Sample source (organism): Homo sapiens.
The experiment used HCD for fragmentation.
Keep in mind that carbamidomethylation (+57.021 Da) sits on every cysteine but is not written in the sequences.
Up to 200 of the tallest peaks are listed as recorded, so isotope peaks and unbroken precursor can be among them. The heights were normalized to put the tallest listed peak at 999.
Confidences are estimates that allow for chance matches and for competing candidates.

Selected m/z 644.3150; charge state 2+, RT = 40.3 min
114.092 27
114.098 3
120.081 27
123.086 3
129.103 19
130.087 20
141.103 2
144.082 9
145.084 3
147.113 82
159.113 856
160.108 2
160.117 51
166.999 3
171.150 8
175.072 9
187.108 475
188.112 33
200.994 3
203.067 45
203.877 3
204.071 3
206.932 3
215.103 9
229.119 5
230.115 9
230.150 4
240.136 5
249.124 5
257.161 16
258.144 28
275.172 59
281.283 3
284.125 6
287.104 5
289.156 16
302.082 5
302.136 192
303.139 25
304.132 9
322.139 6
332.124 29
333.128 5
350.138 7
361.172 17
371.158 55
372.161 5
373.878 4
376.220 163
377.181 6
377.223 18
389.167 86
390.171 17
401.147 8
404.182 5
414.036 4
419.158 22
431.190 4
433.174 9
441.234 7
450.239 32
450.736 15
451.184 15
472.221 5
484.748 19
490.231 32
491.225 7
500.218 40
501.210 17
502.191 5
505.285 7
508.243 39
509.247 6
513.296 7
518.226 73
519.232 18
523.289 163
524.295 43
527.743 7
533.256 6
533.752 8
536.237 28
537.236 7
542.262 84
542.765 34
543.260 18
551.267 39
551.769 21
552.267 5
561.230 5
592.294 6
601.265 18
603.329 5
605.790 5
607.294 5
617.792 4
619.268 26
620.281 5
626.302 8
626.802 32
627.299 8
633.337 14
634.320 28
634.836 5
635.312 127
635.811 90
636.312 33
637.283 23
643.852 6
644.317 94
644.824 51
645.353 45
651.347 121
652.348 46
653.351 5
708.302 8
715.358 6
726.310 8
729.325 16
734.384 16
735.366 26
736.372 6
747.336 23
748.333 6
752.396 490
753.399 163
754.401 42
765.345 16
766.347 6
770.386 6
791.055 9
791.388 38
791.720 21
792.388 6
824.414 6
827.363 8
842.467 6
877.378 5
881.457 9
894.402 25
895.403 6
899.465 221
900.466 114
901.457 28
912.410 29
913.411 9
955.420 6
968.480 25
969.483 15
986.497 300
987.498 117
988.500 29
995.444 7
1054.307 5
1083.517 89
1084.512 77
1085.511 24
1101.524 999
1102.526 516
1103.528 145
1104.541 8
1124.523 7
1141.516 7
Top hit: SVDSFTQFTQK (almost certain)
Calculated monoisotopic mass: 1286.6143 Da
Matched intensity: 91%
Organism: Homo sapiens
Residues the ladder does not order: S1-V2
Identified fragments: 120.081 imm. F, 129.103 y1-H2O, 130.087 y1-NH3, 147.113 y1, 159.113 a2, 160.117 a2 iso1, 175.072 int. DS-CO, 187.108 b2, 188.112 b2 iso1, 203.067 int. DS, 204.071 int. DS iso1, 215.103 int. VD, 230.115 int. TQ, 249.124 int. FT, 257.161 y2-H2O, 258.144 y2-NH3, 275.172 y2, 284.125 b3-H2O, 302.136 b3, 303.139 b3 iso1, 332.124 int. DSF-H2O, 333.128 int. DSF-H2O iso1, 350.138 int. DSF, 361.172 a4, 371.158 b4-H2O, 372.161 b4-H2O iso1, 376.220 y3, 377.181 int. FTQ, 377.223 y3 iso1, 389.167 b4, 390.171 b4 iso1, 441.234 y7-H2O^2, 450.239 y7^2, 450.736 y7^2 iso1, 451.184 int. DSFT, 484.748 y8-H2O^2, 508.243 a5, 509.247 a5 iso1, 518.226 b5-H2O, 519.232 b5-H2O iso1, 523.289 y4, 524.295 y4 iso1, 536.237 b5, 537.236 b5 iso1, 542.262 y9-H2O^2, 542.765 y9-H2O^2 iso1, 551.267 y9^2, 551.769 y9^2 iso1, 552.267 y9^2 iso2, 619.268 b6-H2O, 633.337 y5-H2O, 634.320 y5-NH3, 635.312 prec-H2O^2, 635.811 prec-H2O^2 iso1, 636.312 prec-H2O^2 iso2, 637.283 b6, 644.317 prec^2, 644.824 prec^2 iso1, 651.347 y5, 652.348 y5 iso1, 653.351 y5 iso2, 734.384 y6-H2O, 735.366 y6-NH3, 736.372 y6-NH3 iso1, 747.336 b7-H2O, 748.333 b7-H2O iso1, 752.396 y6, 753.399 y6 iso1, 754.401 y6 iso2, 765.345 b7, 766.347 b7 iso1, 881.457 y7-H2O, 894.402 b8-H2O, 895.403 b8-H2O iso1, 899.465 y7, 900.466 y7 iso1, 912.410 b8, 913.411 b8 iso1, 968.480 y8-H2O, 969.483 y8-H2O iso1, 986.497 y8, 987.498 y8 iso1, 988.500 y8 iso2, 995.444 b9-H2O, 1083.517 y9-H2O, 1084.512 y9-H2O iso1, 1085.511 y9-H2O iso2, 1101.524 y9, 1102.526 y9 iso1, 1103.528 y9 iso2, 1104.541 y9 iso3, 1141.516 b10